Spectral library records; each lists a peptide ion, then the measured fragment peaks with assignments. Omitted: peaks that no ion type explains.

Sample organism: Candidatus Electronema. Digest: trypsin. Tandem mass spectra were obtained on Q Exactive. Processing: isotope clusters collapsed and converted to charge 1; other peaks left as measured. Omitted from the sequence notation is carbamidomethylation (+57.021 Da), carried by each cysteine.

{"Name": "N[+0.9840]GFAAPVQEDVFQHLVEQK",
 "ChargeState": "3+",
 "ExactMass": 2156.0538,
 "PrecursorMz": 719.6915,
 "mz": [173.055, 240.133, 258.144, 275.171, 276.133, 292.128, 320.123, 325.186, 363.166, 373.144, 386.201, 391.159, 404.210, 454.227, 503.281, 569.256, 616.364, 741.379, 753.430, 864.455, 1028.546, 1127.621, 1242.641, 1482.723],
 "abundance": [256, 382, 740, 344, 425, 741, 820, 823, 808, 467, 999, 561, 442, 180, 524, 713, 374, 180, 691, 169, 791, 431, 918, 645],
 "ion": ["b2", "int(AAP)", "y2-NH3", "y2", "int(GFA)", "a3", "b3", "int(PVQ)", "a4", "b4-H2O", "y3-H2O", "b4", "y3", "int(PVQE)", "y4", "int(PVQED)", "y5", "y12-H2O++", "y6", "y7-NH3", "y8", "y9", "y10", "y12-NH3"]}
Match confidence: probable